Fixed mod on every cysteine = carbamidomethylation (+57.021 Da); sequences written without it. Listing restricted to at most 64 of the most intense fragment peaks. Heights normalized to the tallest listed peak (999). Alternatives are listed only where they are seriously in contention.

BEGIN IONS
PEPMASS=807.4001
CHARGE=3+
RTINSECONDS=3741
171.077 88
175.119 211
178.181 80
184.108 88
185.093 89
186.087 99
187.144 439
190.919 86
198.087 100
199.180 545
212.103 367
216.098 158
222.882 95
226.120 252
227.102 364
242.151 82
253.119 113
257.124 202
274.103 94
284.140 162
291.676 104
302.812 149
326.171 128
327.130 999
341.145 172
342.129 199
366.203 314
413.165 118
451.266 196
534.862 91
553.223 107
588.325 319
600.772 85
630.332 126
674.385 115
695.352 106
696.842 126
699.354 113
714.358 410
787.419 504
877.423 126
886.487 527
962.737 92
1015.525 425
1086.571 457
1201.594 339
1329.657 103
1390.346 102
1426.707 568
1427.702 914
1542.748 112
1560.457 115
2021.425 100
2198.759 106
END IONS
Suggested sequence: LLQSPEPNDPQDAEVAQHYLR, high, 99%
Mods: none
Elemental formula: C105H162N30O36
Monoisotopic mass: 2419.1768 Da
Mass error: +0.7 ppm
Explained intensity: 53%
Protein: Ubiquitin-conjugating enzyme E2 1 (UBC1, P21734)
Location: 112-132
Taxon: Saccharomyces cerevisiae
Peak annotations:
175.119  y(1)
199.180  a(2)
327.130  int. PND
341.145  int. EPN
451.266  y(3)
553.223  int. PEPND
588.325  y(4)
699.354  y(5)-NH3
787.419  y(6)
886.487  y(7)
1015.525  y(8)
1086.571  y(9)
1201.594  y(10)
1329.657  y(11)
1426.707  y(12)
1427.702  y(12) isotope

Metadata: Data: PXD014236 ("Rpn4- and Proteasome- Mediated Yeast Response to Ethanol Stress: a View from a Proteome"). The specimen is from Saccharomyces cerevisiae. Baker's yeast strains (wild type, RPN4 deletion, and reduced-proteasome PRE1 promoter mutant) were exposed briefly to ethanol. The proteomes were compared to see how the ubiquitin-proteasome system and Rpn4 shape the ethanol stress response. Recorded for this sample: medium: YPD. Digestion enzyme: trypsin. MS used: Q Exactive HF.